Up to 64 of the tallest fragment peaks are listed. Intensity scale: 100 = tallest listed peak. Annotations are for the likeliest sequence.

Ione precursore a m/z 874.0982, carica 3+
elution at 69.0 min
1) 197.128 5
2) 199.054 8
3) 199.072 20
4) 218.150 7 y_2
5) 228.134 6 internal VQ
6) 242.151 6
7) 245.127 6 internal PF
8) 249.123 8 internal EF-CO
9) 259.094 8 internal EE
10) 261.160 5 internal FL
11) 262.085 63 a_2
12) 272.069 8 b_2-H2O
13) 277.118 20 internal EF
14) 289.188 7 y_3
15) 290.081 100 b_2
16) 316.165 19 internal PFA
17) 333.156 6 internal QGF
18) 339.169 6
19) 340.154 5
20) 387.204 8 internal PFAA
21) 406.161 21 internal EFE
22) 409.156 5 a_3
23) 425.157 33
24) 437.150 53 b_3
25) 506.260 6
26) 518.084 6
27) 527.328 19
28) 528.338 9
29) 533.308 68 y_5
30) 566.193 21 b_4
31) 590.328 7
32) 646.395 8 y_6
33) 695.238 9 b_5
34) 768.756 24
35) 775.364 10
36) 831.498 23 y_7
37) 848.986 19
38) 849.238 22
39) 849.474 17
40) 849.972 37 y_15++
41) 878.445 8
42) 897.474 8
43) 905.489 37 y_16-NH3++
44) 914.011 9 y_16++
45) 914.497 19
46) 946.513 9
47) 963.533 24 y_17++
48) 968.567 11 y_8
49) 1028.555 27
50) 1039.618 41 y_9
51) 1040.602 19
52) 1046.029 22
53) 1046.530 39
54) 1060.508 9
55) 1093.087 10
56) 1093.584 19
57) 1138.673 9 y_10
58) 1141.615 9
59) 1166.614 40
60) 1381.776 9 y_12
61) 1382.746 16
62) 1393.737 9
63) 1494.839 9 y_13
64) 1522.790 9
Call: C[Carbamidomethyl]EFEEVQGFLDQVAHK[Carbamidomethyl]LPFAAK
ID confidence: likely, 75%
Alternatives: C[Carbamidomethyl]EFEEVQGFLDQVAH[Carbamidomethyl]KLPFAAK, unlikely, 10%
Protein: Large ribosomal subunit protein uL16m (MRPL16, Q9NX20)
Location: 167-188
Taxon: Homo sapiens

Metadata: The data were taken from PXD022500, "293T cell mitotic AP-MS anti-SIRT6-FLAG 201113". The sample analysed here came from Homo sapiens. The study asks how SIRT6 and the anaphase-promoting complex (APC/C) regulate each other during mitosis. HEK293T cells stably expressing FLAG-tagged SIRT6 or an empty vector were arrested in mitosis with paclitaxel, and anti-FLAG immunoprecipitates were analysed by affinity purification mass spectrometry to find SIRT6 interaction partners. Sample conditions: strain: HEK293T; material: cells; treatment: paclitaxel (mitotic arrest); time: mitosis; medium: DMEM with 10% fetal bovine serum; extract: anti-FLAG immunoprecipitation, in-gel digest. Digest: trypsin. Peptides were fragmented with HCD and the spectra were recorded on Q Exactive HF.